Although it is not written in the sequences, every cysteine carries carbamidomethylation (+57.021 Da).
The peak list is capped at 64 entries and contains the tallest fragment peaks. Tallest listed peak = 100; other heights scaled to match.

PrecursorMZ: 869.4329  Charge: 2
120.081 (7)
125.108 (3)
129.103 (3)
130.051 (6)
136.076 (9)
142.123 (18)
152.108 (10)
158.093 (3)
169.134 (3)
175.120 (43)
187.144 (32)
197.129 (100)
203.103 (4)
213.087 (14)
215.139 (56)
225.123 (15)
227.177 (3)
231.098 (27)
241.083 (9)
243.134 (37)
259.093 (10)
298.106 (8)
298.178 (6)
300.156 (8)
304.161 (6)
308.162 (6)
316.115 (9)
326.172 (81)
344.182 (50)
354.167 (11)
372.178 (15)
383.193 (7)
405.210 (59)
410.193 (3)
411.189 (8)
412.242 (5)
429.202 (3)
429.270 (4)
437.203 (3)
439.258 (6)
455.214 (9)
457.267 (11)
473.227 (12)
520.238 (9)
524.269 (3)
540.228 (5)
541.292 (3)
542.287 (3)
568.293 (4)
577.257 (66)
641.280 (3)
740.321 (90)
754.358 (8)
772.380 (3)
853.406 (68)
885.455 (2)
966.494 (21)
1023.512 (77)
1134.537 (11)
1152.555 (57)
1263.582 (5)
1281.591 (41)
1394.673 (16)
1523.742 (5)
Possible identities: {"LTELEEGLLYGDTER": 0.99}
Modifications: none
Mass error: +2.5 ppm
Bond coverage: 13 of 14
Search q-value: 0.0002
Protein: Uncharacterized protein (SMACR_03071, A0A8S8ZSQ3)
Organism: Sordaria macrospora
Neutral mass: 1736.851 Da
Marked peaks: 136.076 immonium Y; 158.093 y1-NH3; 175.120 y1; 187.144 a2; 197.129 b2-H2O; 203.103 int. TE-CO; 213.087 int. TE-H2O; 215.139 b2; 225.123 int. EL-H2O; 227.177 int. LL; 231.098 int. TE; 241.083 int. EE-H2O; 243.134 int. EL; 259.093 int. EE; 298.106 int. EEG-H2O; 300.156 int. EGL; 304.161 y2; 316.115 int. EEG; 326.172 b3-H2O; 344.182 b3; 354.167 int. ELE-H2O; 372.178 int. ELE; 405.210 y3; 429.202 int. LEEG; 429.270 a4; 439.258 b4-H2O; 457.267 b4; 473.227 int. TELE; 520.238 y4; 568.293 b5-H2O; 577.257 y5; 740.321 y6; 754.358 b7-H2O; 772.380 b7; 853.406 y7; 885.455 b8; 966.494 y8; 1023.512 y9; 1134.537 y10-H2O; 1152.555 y10; 1263.582 y11-H2O; 1281.591 y11; 1394.673 y12; 1523.742 y13

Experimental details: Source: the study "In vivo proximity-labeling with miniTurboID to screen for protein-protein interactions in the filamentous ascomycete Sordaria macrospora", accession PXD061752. The sample analysed here came from Sordaria macrospora. Recorded for this sample: material: mycelium, biotin affinity-enriched proteins; medium: Biomalt maize medium. For digestion, trypsin was used. Instrument for these spectra: Q Exactive HF. Peaks come from MaxQuant's processed lists, in which most multiply charged fragments are given as 1+.